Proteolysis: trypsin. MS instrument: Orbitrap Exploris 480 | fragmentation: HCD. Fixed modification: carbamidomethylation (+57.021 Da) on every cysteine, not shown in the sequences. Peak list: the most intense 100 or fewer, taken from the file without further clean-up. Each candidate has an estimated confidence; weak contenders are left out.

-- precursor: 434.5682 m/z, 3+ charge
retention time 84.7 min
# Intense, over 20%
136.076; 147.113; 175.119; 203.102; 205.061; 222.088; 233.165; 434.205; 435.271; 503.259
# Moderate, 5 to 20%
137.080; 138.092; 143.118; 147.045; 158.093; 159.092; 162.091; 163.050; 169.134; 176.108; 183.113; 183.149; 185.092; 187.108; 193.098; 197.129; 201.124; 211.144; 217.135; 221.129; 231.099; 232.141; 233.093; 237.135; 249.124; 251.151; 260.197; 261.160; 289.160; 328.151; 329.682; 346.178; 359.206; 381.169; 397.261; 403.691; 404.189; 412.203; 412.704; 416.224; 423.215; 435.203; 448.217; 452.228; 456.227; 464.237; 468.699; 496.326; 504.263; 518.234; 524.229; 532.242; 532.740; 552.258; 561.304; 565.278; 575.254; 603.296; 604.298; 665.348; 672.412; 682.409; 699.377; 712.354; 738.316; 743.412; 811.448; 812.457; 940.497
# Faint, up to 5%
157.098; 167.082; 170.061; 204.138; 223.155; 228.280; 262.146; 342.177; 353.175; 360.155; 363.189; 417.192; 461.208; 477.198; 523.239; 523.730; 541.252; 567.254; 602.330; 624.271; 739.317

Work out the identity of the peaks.
147.113 (y1), 260.197 (y2), 397.261 (y3), 496.326 (y4), 682.409 (y5), 811.448 (y6), 940.497 (y7), 261.160 (b2), 233.165 (a2), 159.092 (W immonium), 812.457 (y6 iso1)

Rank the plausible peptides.
1) IFTEEWVHIK - 99%

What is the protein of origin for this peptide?
Ras GTPase-activating-like protein IQGAP1 (A0A8R2G9Q5), residues 324 to 333.